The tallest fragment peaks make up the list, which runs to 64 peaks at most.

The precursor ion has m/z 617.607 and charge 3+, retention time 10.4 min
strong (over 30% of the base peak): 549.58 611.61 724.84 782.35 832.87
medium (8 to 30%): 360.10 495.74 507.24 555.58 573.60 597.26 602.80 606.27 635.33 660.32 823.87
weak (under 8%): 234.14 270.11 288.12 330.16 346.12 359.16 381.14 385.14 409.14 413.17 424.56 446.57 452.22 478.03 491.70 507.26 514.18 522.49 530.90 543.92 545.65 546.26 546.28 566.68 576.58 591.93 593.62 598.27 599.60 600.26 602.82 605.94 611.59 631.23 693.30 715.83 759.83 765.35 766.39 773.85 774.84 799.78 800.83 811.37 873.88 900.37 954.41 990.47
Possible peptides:
1. DATDEDLTSHMKSGESK (confident, 99%)
Modifications: none; Formula: C73H119N21O33S; Calculated monoisotopic mass: 1849.8000 Da; Bonds covered: 12 of 16; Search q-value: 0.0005; Protein match: Osteopontin (Spp1, P10923); Position in protein: 168-184; Organism: Mus musculus; Precursor neutral mass: 1849.799 Da
Assigned peaks: 832.87 [y15++] | 782.35 [y14++] | 611.61 [p-H2O+++] | 724.84 [y13++] | 555.58 [y15+++] | 660.32 [y12++] | 495.74 [y9++] | 823.87 [y15-H2O++] | 602.80 [y11++] | 507.24 [y5+] | 360.10 [internal DED] | 635.33 [y6+] | 766.39 [y7+] | 715.83 [y13-H2O++] | 990.47 [y9+] | 546.26 [y10++] | 270.11 [b3-H2O+] | 514.18 [b5-H2O+] | 234.14 [y2+] | 452.22 [y8++] | 800.83 [b15-NH3++] | 385.14 [b4-H2O+] | 288.12 [b3+] | 346.12 [internal TDE]

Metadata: This sample is of Mus musculus origin. The sample: material: plasma; extract: endogenous peptide extract. Digestion enzyme: none used. Source instrument: timsTOF HT.